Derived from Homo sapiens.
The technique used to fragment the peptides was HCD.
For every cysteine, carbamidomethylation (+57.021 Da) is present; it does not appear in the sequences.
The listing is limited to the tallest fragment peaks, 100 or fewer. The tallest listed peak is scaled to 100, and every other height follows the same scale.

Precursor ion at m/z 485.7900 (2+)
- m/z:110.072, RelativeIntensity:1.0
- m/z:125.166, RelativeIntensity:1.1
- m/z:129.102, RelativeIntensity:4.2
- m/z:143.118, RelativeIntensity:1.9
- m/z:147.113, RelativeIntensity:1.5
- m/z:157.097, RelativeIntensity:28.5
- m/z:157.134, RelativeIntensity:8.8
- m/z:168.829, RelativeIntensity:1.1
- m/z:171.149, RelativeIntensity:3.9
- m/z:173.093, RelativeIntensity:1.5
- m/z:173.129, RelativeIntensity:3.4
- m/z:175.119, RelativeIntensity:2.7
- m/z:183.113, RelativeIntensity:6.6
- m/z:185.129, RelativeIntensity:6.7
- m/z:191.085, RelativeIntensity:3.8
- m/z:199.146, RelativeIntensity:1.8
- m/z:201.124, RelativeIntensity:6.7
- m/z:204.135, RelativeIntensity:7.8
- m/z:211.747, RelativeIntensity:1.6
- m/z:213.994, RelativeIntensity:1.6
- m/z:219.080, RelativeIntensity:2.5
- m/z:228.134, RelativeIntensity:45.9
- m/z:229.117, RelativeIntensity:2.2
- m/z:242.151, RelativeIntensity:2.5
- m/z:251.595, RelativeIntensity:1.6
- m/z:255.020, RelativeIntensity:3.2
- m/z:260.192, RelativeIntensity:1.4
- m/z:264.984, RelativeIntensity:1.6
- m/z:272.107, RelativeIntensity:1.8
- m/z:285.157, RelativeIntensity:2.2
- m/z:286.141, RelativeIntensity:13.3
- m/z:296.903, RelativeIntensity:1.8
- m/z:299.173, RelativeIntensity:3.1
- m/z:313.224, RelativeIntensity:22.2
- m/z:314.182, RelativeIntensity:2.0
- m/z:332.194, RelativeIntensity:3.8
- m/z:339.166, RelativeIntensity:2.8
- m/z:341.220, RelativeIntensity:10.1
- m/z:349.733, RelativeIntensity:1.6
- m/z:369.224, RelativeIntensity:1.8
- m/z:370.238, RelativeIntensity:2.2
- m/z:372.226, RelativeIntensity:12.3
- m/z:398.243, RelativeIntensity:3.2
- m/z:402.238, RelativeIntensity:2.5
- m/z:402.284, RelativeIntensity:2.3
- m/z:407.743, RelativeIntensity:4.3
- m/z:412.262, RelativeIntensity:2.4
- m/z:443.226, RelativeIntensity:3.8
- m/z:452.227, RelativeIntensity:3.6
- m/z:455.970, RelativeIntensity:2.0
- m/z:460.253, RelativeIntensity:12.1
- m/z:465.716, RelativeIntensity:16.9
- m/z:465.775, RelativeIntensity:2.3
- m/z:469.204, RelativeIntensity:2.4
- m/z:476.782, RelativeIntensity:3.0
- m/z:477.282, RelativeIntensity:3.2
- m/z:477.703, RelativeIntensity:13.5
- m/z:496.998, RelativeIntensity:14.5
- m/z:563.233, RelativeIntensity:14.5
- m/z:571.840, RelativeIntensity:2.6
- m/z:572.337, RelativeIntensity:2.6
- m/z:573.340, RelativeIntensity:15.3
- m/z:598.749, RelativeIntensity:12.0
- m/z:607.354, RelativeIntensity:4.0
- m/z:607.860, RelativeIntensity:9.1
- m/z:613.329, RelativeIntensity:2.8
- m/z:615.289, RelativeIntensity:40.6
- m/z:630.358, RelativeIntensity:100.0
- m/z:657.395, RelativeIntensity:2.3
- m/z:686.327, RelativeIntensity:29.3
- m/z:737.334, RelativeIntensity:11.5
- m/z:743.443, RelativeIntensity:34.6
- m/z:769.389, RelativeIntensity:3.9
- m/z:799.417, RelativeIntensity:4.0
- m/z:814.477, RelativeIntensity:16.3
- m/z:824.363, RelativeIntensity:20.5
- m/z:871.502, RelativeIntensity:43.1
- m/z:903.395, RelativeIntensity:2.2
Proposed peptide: VGALGLQQGK
Confidence: almost certain
Modifications: none | Molecular formula: C42H75N13O13 | Share of listed intensity explained: 57% | From protein: Myosin light chain kinase 3 (MYLK3, Q32MK0) | Protein positions: 440-449
Ion assignments:
129.10: a2
147.11: y1
157.10: b2
157.13: int. AL-CO
185.13: int. AL
204.14: y2
228.13: b3
242.15: int. LQ
299.17: int. GLQ
313.22: a4
314.18: y3-H2O
332.19: y3
341.22: b4
372.23: y7^2+
398.24: b5
407.74: y8^2+
443.23: y4-NH3
460.25: y4
476.78: parent-H2O^2+
477.28: parent-H2O^2+ 13C
573.34: y5
613.33: y6-NH3
630.36: y6
743.44: y7
814.48: y8
871.50: y9